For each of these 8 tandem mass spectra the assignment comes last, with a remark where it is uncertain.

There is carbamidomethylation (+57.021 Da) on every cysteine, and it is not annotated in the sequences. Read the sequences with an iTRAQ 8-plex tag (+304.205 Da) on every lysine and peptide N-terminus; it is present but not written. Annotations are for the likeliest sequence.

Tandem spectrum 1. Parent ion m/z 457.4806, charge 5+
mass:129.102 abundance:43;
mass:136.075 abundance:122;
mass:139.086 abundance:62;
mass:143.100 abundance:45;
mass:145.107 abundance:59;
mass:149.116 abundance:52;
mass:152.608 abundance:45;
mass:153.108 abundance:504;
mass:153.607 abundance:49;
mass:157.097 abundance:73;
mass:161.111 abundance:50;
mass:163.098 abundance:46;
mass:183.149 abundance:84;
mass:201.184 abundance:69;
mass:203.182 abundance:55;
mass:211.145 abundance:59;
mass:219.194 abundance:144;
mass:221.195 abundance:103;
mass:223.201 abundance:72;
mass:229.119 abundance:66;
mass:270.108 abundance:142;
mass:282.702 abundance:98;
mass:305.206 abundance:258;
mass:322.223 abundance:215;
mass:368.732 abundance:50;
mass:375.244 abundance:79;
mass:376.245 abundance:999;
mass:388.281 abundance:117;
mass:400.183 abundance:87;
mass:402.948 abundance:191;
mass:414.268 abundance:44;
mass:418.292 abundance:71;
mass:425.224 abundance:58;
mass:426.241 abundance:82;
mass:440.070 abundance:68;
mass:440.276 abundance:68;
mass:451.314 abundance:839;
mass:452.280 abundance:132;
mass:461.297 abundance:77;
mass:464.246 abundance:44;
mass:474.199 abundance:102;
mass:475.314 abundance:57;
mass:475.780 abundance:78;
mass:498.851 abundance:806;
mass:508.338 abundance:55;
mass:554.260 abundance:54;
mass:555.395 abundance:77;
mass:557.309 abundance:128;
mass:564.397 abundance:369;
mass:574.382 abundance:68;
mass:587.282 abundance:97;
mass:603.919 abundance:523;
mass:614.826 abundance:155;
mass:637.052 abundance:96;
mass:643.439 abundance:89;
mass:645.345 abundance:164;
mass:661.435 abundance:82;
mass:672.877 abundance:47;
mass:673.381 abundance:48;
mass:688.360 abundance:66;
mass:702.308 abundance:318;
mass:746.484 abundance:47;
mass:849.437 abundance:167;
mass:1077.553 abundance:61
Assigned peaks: y1 451.314, y2 564.397, y2++ 282.702, y3++ 498.851, y4++ 555.395, y5++ 603.919, y5+++ 402.948, y6++ 661.435, y8++ 746.484, b1 376.245, b4 645.345, b6 849.437, b8 1077.553, PGD internal 270.108, PGDFGL internal 587.282, PLK internal 643.439
Best hit: APGDFGLDPLKIK (prob. 0.99)
Molecular formula: C85[13C]21H175N24[15N]3O27 | Calculated mass: 2282.3766 Da | Precursor error: -4.4 ppm | Matched intensity: 51% | Cleavages seen: 10 of 12 | From protein: Chlorophyll a-b binding protein, chloroplastic (PTTT1_LOCUS20310, A0A8J9X215) | Position in protein: 110-122

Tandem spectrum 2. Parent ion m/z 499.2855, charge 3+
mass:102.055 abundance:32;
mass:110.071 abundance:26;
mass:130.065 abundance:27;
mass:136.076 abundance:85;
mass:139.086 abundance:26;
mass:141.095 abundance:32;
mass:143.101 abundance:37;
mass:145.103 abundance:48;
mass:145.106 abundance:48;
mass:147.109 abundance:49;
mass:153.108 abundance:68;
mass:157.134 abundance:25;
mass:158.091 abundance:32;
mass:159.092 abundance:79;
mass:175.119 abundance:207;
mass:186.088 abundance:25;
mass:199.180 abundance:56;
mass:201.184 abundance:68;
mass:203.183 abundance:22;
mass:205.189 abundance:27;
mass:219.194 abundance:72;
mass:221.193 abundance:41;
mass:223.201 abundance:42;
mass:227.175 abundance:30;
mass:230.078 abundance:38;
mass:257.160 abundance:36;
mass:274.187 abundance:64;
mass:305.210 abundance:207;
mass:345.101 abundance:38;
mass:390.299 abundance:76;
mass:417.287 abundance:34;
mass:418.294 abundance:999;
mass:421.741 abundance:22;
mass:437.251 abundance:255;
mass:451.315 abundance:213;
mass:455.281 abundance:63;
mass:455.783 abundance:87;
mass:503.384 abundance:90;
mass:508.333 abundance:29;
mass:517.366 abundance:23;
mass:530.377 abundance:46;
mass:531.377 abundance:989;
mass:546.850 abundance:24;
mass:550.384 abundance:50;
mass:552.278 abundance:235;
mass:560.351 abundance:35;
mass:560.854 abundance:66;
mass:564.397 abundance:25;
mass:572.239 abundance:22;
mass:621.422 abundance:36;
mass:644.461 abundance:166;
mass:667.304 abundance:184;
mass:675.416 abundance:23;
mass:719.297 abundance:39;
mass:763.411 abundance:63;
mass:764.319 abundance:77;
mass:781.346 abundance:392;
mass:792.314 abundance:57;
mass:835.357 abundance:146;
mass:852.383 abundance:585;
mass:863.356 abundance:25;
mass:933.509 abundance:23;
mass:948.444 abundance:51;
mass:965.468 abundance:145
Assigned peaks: y1 175.119, y2 274.187, y3 437.251, y4 552.278, y5 667.304, y6 781.346, y7 852.383, y8 965.468, b1 418.294, b2 531.377, b3 644.461, y1-NH3 158.091, y2-NH3 257.160, y6-NH3 764.319, y7-NH3 835.357, y8-NH3 948.444, a1 390.299, a2 503.384, AN internal 186.088, LI-CO internal 199.180, LI internal 227.175, ND internal 230.078, NDD internal 345.101, imm(Y) 136.076, whole tag 305.210
Best hit: ILIANDDYVR (prob. 0.99)
Molecular formula: C60[13C]7H110N17[15N]O20 | Calculated mass: 1494.8349 Da | Precursor error: -0.2 ppm | Matched intensity: 75% | Cleavages seen: 9 of 9 | From protein: methionine--tRNA ligase (PTTT1_LOCUS54507, A0A8J9XDI1) | Position in protein: 190-199

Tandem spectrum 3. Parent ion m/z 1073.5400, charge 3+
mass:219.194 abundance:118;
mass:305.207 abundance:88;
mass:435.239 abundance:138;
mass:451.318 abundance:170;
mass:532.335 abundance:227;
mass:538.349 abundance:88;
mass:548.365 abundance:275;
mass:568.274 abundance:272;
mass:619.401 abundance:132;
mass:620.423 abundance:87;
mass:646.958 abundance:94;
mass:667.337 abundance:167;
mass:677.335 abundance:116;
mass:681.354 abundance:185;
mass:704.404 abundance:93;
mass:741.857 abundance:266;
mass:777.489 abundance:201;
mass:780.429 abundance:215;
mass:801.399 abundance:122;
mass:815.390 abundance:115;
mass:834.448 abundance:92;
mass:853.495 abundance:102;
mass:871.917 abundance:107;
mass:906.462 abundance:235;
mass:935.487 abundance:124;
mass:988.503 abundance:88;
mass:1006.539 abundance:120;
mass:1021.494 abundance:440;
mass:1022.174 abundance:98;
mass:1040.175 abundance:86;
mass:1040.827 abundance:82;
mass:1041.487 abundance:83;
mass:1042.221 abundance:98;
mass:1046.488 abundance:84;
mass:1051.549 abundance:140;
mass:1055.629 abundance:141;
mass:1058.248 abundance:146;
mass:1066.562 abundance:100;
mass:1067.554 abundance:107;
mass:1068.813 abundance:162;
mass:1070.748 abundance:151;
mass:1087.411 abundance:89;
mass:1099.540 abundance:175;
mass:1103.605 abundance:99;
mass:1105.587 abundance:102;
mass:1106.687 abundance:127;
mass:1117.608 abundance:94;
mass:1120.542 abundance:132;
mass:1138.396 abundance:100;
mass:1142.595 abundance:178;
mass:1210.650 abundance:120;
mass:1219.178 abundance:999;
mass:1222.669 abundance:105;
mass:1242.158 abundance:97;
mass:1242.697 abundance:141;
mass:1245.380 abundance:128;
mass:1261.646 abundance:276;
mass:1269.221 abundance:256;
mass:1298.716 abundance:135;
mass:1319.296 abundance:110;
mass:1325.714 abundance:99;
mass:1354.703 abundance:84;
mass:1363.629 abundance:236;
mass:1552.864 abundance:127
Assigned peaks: y8 906.462, y9 1021.494, y10 1120.542, y12 1363.629, b2 532.335
Best hit: NIPEFETAM(+15.99)EFILDQVDPEVAATYR (prob. 0.60) or other (prob. 0.40)

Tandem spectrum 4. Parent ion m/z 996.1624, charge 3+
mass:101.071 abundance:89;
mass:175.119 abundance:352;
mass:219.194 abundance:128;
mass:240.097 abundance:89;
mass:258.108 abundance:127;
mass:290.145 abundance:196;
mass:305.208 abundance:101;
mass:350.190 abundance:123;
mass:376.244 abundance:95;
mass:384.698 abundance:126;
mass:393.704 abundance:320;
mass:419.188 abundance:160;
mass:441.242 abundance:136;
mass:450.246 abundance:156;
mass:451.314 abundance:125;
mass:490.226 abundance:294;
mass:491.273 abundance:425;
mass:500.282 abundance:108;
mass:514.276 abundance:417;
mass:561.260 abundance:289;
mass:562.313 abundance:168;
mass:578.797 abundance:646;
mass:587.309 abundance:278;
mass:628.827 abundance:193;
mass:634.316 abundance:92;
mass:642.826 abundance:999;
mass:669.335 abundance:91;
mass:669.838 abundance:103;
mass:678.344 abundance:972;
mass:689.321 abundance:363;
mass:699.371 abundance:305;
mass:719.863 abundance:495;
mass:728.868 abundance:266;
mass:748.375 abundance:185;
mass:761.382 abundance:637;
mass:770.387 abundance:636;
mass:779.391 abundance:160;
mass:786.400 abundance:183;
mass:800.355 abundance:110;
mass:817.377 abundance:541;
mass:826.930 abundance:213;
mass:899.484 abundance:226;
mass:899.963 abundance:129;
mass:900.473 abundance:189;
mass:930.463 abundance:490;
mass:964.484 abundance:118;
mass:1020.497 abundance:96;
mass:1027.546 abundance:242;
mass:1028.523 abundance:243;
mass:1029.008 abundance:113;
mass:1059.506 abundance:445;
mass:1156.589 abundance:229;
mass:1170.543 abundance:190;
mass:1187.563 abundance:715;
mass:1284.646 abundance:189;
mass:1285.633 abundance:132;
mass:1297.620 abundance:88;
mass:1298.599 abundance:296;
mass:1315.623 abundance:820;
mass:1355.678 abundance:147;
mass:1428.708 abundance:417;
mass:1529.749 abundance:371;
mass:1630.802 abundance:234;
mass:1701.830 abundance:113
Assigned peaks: y1 175.119, y2 290.145, y3 419.188, y4 490.226, y5 561.260, b1 376.244, b2 491.273, b3 562.313, b4 699.371, b4++ 350.190, b5 786.400, b5++ 393.704, b6 899.484, b6++ 450.246, b7 1027.546, b7++ 514.276, b8 1156.589, b8++ 578.797, b9 1284.646, b9++ 642.826, b10 1355.678, b10++ 678.344, b11++ 728.868, b12++ 779.391, b14++ 899.963, b16++ 1028.523, y7-H2O 800.355, y10-H2O 1170.543, y11-H2O 1298.599, b5-H2O++ 384.698, b6-H2O++ 441.242, b9-NH3++ 634.316, b10-H2O++ 669.335, b10-NH3++ 669.838, b11-H2O++ 719.863, b12-H2O++ 770.387, b13-H2O++ 826.930, QE-H2O internal 240.097, QE internal 258.108, imm(Q) 101.071
Best hit: ADAHSLQEQATTLQQEIQEAAEDR (prob. 0.95)
Molecular formula: C116[13C]7H200N37[15N]O48 | Calculated mass: 2985.4582 Da | Precursor error: +2.4 ppm | Matched intensity: 61% | Cleavages seen: 19 of 23 | From protein: Uncharacterized protein (PTTT1_LOCUS22996, A0A8J9X3Y8) | Position in protein: 63-86

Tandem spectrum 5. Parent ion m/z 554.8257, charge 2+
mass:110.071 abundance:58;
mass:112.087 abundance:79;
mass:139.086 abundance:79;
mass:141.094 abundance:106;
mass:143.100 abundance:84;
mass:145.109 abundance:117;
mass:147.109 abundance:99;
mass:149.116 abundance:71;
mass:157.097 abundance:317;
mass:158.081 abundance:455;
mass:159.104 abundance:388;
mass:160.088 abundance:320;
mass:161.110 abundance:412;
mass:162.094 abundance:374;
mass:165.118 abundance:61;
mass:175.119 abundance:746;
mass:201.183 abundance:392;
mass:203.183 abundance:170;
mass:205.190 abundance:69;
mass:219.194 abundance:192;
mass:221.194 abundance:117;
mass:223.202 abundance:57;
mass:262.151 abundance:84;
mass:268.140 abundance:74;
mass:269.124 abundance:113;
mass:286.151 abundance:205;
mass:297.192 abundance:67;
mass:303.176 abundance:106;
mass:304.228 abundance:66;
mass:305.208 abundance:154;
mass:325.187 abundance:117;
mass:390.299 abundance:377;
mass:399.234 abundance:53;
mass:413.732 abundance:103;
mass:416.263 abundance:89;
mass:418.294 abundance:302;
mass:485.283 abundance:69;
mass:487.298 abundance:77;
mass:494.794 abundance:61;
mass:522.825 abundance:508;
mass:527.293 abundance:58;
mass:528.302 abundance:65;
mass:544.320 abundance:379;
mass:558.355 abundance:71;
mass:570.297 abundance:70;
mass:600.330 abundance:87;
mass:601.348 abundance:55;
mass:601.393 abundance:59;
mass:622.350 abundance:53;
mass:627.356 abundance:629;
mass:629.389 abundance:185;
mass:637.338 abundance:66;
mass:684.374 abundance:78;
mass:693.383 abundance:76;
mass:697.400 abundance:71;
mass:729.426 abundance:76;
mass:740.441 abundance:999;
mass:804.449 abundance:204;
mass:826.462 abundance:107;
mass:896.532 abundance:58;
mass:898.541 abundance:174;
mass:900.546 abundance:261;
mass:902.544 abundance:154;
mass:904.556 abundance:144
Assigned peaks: y1 175.119, y2 303.176, y3 416.263, y4 487.298, y5 544.320, b1 418.294, b3 622.350, b4 693.383, y2-NH3 286.151, y3-NH3 399.234, y5-NH3 527.293, y6-CH4SO 627.356, b3-CH4SO 558.355, b4-CH4SO 629.389, a1 390.299, precursor-CH4SO++ 522.825, imm(R-NH3) 112.087
Best hit: IM(+15.99)GAIQR (prob. 0.99)
Molecular formula: C40[13C]7H85N14[15N]O13S | Calculated mass: 1107.6377 Da | Precursor error: -0.8 ppm | Matched intensity: 35% | Cleavages seen: 6 of 6 | From protein: NADH-ubiquinone oxidoreductase chain 1 (nad1, F1DGP3) | Position in protein: 32-38

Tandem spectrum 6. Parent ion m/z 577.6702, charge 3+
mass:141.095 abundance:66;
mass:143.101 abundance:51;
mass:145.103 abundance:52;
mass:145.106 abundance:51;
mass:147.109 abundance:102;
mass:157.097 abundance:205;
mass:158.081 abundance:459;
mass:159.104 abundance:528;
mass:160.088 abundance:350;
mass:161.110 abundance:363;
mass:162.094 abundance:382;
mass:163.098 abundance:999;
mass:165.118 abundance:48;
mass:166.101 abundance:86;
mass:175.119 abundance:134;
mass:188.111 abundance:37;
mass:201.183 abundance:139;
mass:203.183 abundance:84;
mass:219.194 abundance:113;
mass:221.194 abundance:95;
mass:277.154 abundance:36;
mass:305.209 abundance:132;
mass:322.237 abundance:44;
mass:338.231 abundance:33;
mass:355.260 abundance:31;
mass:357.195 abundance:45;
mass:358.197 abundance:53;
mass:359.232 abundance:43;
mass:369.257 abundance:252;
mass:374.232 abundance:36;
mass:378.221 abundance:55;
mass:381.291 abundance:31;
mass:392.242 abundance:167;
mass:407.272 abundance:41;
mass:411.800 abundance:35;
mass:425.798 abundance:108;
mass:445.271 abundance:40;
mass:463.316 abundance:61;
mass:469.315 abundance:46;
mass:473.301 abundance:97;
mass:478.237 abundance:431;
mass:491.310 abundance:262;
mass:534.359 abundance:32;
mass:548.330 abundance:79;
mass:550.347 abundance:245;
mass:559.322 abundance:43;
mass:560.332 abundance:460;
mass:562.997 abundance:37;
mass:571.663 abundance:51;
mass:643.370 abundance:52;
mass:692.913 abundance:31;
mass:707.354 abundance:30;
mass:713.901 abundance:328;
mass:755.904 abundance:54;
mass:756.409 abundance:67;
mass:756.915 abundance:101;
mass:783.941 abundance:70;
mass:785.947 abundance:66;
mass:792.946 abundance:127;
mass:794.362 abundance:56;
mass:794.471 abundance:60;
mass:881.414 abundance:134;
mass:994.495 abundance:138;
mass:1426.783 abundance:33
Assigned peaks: y1 175.119, y6 707.354, y8 881.414, y9 994.495, b1++ 369.257, b2++ 425.798, b3++ 469.315, b6++ 643.370, b7++ 692.913, precursor-H2O+++ 571.663, whole tag 305.209
Best hit: KISSCTVTAR (prob. 0.90)
Molecular formula: C59[13C]14H131N21[15N]2O22S | Calculated mass: 1729.9970 Da | Precursor error: -4.8 ppm | Matched intensity: 13% | Cleavages seen: 7 of 9 | From protein: Heat shock protein 90 (PTTT1_LOCUS43166, A0A8J9X8K3) | Position in protein: 616-625

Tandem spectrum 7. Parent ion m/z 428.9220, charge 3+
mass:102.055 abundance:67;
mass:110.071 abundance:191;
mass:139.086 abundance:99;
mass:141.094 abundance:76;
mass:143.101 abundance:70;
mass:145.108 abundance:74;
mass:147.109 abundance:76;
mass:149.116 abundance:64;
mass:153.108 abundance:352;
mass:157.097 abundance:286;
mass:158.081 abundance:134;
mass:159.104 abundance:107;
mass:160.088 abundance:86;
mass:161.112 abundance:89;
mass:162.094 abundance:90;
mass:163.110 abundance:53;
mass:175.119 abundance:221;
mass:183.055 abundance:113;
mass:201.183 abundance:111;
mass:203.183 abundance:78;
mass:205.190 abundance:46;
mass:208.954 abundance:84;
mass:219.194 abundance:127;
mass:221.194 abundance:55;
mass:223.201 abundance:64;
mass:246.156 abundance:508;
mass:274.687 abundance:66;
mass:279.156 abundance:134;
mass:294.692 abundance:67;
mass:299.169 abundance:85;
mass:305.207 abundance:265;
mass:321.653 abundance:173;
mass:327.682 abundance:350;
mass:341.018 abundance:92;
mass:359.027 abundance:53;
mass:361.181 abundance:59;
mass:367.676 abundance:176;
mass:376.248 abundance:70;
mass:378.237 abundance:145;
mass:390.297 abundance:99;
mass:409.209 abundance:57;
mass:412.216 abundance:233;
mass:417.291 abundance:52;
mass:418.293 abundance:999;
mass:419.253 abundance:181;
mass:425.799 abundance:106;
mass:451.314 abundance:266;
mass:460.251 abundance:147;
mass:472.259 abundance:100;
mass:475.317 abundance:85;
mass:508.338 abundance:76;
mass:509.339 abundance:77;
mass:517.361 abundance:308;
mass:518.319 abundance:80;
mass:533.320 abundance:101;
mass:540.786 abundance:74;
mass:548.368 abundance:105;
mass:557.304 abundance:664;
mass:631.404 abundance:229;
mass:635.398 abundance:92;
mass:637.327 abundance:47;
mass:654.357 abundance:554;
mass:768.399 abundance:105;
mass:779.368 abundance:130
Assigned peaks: y1 175.119, y2 246.156, y3 361.181, y4 460.251, y5 557.304, y5++ 279.156, y6 654.357, y6++ 327.682, y7 768.399, b1 418.293, b2 517.361, b3 631.404, y6-NH3 637.327, a1 390.297, PPVD internal 409.209
Best hit: LVNPPVDAR (prob. 0.99)
Molecular formula: C50[13C]7H97N16[15N]O16 | Calculated mass: 1283.7504 Da | Precursor error: -4.9 ppm | Matched intensity: 45% | Cleavages seen: 8 of 8 | From protein: tRNA-binding domain-containing protein (PTTT1_LOCUS34725, A0A8J9TS13) | Position in protein: 89-97

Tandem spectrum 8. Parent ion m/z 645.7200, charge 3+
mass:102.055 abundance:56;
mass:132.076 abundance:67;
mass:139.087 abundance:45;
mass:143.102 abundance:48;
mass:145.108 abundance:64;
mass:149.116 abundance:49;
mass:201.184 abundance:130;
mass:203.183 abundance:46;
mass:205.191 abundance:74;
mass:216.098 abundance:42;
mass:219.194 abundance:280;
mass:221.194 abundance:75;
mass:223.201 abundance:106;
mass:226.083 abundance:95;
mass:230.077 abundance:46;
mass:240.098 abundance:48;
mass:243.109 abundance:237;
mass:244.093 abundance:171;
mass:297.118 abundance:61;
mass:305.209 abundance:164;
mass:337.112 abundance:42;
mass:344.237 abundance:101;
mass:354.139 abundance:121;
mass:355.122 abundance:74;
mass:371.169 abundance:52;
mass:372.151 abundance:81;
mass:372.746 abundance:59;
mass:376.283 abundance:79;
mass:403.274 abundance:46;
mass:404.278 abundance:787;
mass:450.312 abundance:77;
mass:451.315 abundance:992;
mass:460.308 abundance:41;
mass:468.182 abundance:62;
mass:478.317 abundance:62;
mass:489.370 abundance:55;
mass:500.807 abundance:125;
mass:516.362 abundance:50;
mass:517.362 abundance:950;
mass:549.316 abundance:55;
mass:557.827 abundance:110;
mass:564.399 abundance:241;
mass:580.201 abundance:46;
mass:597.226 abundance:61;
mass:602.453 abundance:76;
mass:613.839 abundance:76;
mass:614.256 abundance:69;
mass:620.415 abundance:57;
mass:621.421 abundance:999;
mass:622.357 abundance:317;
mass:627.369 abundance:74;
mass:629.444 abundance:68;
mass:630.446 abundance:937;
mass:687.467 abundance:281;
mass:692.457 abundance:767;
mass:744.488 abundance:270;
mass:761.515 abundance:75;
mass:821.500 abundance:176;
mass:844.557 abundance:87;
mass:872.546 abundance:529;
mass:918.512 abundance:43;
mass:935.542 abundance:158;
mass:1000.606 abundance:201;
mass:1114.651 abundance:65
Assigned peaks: y1 451.315, y2 564.399, y3 621.421, y4 692.457, y5 821.500, y6 935.542, b1 404.278, b2 517.362, b3 630.446, b4 687.467, b5 744.488, b6 872.546, b7 1000.606, b8 1114.651, y6-NH3 918.512, a1 376.283, a2 489.370, a3 602.453, a6 844.557, NE-CO internal 216.098, NE-H2O internal 226.083, QN internal 243.109, NE internal 244.093, QNE-H2O internal 354.139, QNE internal 372.151, imm(E) 102.055, whole tag 305.209
Best hit: VLIGGQQNEAGLK (prob. 0.99)
Molecular formula: C71[13C]14H147N23[15N]2O25 | Calculated mass: 1934.1410 Da | Precursor error: -1.5 ppm | Matched intensity: 75% | Cleavages seen: 12 of 12 | From protein: UDP-glucose 6-dehydrogenase (PTTT1_LOCUS43523, A0A8J9SGH1) | Position in protein: 148-160

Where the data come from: Source organism: Phaeodactylum tricornutum. The sample was digested using trypsin. Analysis was carried out on LTQ Orbitrap Velos.